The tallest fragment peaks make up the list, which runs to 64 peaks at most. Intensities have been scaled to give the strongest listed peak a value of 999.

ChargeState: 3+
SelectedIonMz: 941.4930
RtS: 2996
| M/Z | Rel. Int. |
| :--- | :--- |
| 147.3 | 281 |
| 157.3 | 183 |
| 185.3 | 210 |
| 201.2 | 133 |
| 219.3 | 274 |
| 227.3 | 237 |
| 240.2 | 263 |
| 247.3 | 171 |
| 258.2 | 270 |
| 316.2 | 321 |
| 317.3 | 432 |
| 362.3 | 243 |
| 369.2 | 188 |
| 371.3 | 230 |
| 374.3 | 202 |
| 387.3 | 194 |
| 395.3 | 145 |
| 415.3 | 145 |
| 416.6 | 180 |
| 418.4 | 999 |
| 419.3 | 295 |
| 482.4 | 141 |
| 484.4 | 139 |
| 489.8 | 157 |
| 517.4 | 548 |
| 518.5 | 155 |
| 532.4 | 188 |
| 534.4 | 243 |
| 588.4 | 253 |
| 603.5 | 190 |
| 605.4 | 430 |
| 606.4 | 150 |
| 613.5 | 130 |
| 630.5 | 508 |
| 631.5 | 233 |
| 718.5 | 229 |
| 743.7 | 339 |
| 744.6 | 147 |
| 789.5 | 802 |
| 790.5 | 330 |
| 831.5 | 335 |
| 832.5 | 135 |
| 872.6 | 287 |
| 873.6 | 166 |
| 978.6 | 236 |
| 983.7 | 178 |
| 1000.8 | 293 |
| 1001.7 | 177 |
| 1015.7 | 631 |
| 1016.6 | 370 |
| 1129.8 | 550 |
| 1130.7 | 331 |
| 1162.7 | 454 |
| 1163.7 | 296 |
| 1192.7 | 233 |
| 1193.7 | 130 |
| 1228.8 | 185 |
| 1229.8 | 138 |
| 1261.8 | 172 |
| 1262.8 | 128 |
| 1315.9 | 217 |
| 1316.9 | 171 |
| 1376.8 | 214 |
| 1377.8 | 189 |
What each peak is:
y1	147.3
a2	157.3
b2	185.3
y3	317.3
b8(2+) or b4	395.3
y4	418.4
y4 M+1	419.3
y5	517.4
y5 M+1	518.5
b5	532.4
b6	603.5
y6-NH3	613.5
y6	630.5
b7	718.5
y7	743.7
y7 M+1	744.6
b8	789.5
b8 M+1	790.5
y8	872.6
y8 M+1	873.6
y9-NH3	983.7
y9	1000.8
y9 M+1	1001.7
b10	1015.7
b10 M+1	1016.6
y10	1129.8
y10 M+1	1130.7
b11	1162.7
b11 M+1	1163.7
y11	1228.8
y11 M+1	1229.8
b12	1261.8
b12 M+1	1262.8
y12	1315.9
y12 M+1	1316.9
b13	1376.8
b13 M+1	1377.8
Call: LAPIHADAPEFVDMSVEQEILVTGIK (99%)
Modifications: none
Chemical formula: C127H204N30O40S
Theoretical neutral mass: 2821.4572 Da
Precursor mass error: -0.0 ppm
Bond coverage: 20 of 25
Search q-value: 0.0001
Protein match: ATP synthase subunit beta (551766, A0A7M7GTH2)
Position in protein: 153-178
Taxon: Apis mellifera
Measured neutral mass: 2821.457 Da
Residues the ladder does not order: L1-A2, P3-H5, P9-E10, G24-I25

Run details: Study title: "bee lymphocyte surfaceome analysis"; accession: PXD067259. Sample: Apis mellifera. Sample details: material: hemocytes; extract: cell-surface tryptic shaving peptides. The digesting enzyme was trypsin. Acquisition: HCD on Orbitrap Exploris 240. Fragment m/z values are accurate only to about 0.5.